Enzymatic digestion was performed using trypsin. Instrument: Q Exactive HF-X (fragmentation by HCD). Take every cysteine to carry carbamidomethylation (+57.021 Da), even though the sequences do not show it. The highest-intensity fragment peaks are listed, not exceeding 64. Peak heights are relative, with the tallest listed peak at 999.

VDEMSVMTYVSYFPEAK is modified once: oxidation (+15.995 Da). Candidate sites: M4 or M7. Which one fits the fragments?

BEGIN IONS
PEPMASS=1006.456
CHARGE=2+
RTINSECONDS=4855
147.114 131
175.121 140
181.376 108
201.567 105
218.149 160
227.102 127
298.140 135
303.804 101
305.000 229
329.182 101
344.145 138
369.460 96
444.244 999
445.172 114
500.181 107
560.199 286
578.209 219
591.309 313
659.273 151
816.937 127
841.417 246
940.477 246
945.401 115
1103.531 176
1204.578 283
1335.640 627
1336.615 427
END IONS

Modification at M4 explains b5 at 578.209 and y11 at 1335.640; modification at M7 does not. The modification is placed on M4, which gives VDEM[+15.9949]SVMTYVSYFPEAK.

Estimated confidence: 0.99
Fragment matches: 147.114: y1; 218.149: y2; 227.102: int. PE; 298.140: int. PEA; 329.182: y3-H2O; 344.145: b3; 444.244: y4; 560.199: b5-H2O; 578.209: b5; 591.309: y5; 659.273: b6-H2O; 841.417: y7; 940.477: y8; 1103.531: y9; 1204.578: y10; 1335.640: y11